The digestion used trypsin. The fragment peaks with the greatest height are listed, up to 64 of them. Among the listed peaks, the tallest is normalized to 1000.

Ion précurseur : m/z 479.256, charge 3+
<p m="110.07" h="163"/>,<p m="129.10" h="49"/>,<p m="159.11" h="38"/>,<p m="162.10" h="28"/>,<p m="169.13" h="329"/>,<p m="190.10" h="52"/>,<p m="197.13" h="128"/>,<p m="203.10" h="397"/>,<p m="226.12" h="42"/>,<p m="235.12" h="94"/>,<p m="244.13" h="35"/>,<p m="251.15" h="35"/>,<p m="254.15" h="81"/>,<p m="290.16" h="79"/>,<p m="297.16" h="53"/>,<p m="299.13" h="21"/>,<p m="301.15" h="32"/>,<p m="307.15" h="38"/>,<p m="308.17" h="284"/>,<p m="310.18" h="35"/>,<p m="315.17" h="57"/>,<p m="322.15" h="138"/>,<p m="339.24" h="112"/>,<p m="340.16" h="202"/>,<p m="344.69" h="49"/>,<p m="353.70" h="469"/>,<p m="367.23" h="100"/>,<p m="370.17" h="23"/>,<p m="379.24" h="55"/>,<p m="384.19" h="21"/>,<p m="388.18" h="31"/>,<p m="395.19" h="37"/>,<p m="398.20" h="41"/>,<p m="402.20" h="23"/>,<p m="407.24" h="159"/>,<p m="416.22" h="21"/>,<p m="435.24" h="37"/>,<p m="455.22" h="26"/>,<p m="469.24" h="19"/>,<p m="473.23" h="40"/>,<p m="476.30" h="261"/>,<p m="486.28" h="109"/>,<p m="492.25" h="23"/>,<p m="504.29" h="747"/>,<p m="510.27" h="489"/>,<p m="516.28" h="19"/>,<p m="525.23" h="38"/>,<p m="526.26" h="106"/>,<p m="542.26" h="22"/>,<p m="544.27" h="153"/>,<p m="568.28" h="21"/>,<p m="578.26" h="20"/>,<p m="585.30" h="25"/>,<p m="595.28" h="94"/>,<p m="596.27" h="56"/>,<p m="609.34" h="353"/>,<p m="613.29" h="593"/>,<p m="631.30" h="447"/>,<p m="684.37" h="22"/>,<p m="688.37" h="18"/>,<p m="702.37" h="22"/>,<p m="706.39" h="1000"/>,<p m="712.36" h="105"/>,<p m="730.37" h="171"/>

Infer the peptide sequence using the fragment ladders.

Precursor (3+) at m/z 479.256: neutral mass 1434.746 Da.

The y ions, taken from the C-terminus, build up from water plus a proton (19.018):
y2 203.10: +184.08 = a mass that would fit P + S
y3 340.16: +137.06 = H
y5 510.27: +170.11 = a mass that would fit A + V, or G + L/I
y6 609.34: +99.07 = V
y7 706.39: +97.05 = P
What remains between the final y ion and the whole peptide (MH+)? 729.36 = residues left unassigned

b ladder (N-terminus first), start = proton (1.007):
b2 244.13: +243.12 = a mass that would fit D + K, or R + S
b3 315.17: +71.04 = A
b4 416.22: +101.05 = T
b5 473.23: +57.01 = G
b6 544.27: +71.04 = A
b7 631.30: +87.03 = S
b8 730.37: +99.07 = V

Putting the steps together: [243.12 Da]ATGASVPV[170.11 Da]H[184.08 Da]. This is not a full sequence.

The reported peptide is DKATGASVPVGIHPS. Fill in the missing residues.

- DK: calculated 243.122, observed 243.12
- GI: calculated 170.106, observed 170.11
- PS: calculated 184.085, observed 184.08
Total: 1434.747 Da calculated, 1434.746 Da from the precursor.

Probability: 0.99
Peak annotations: immonium H = 110.07 | internal-VP-CO = 169.13 | internal-VP = 197.13 | y2 = 203.10 | b2-H2O = 226.12 | internal-HP = 235.12 | b2 = 244.13 | internal-IH = 251.15 | internal-PVG = 254.15 | b3-H2O = 297.16 | internal-ATGA = 301.15 | b7-H2O^2+ = 307.15 | internal-GIH = 308.17 | b3 = 315.17 | y3-H2O = 322.15 | y3 = 340.16 | y7-H2O^2+ = 344.69 | y7^2+ = 353.70 | internal-PVGI = 367.23 | b4-H2O = 398.20 | internal-VGIH = 407.24 | b4 = 416.22 | y4-H2O = 435.24 | b5-H2O = 455.22 | b5 = 473.23 | internal-PVGIH = 504.29 | y5 = 510.27 | a6 = 516.28 | b6-H2O = 526.26 | b6 = 544.27 | y6 = 609.34 | b7-H2O = 613.29 | b7 = 631.30 | y7 = 706.39 | b8-H2O = 712.36 | b8 = 730.37